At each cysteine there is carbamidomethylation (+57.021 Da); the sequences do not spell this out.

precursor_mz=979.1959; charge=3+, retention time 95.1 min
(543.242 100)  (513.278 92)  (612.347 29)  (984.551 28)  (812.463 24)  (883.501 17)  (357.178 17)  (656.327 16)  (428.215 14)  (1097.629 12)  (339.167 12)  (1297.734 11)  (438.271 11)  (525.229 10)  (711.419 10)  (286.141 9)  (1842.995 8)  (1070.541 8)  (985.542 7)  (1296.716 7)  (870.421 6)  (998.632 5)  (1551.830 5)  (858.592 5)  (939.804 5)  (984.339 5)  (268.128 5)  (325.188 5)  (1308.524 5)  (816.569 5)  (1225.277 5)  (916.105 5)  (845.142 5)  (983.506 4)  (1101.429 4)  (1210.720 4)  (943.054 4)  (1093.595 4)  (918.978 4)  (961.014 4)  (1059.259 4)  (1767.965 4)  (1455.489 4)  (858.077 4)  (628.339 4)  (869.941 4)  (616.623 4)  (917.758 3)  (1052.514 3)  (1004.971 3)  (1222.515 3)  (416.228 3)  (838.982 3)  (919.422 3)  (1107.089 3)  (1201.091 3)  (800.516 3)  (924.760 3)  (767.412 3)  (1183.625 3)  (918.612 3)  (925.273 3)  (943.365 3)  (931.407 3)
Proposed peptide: (+42.01)-VGSAADIPINISETDLSLLTATVVPPSGR
Estimated confidence: 99%
Mods: acetylation on the N-terminus
Molecular formula: C128H215N33O45
Monoisotopic mass: 2934.5550 Da
Mass error: +3.7 ppm
Explained intensity: 69%
Bond coverage: 15 of 28
Species: Homo sapiens
Order not fixed by the main ion series: V1-S3, P8-I11, S12-S17, P26-R29
Fragment annotation:
m/z 416.228: y(4)+
m/z 513.278: y(5)+
m/z 612.347: y(6)+
m/z 711.419: y(7)+
m/z 812.463: y(8)+
m/z 883.501: y(9)+
m/z 984.551: y(10)+
m/z 1097.629: y(11)+
m/z 1210.720: y(12)+
m/z 1842.995: y(18)+
m/z 286.141: b(3)+
m/z 357.178: b(4)+
m/z 428.215: b(5)+
m/z 543.242: b(6)+
m/z 656.327: b(7)+
m/z 1093.595: b(11)+
m/z 268.128: b(3)-H2O+
m/z 339.167: b(4)-H2O+
m/z 525.229: b(6)-H2O+
m/z 325.188: int(PIN)
m/z 438.271: int(IPIN)

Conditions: Origin (species): Homo sapiens. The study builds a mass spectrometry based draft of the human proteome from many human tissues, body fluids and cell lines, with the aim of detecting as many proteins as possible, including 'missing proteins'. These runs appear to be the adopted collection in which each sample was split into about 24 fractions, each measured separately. Proteins were cut into peptides with trypsin. The data were collected using HCD fragmentation.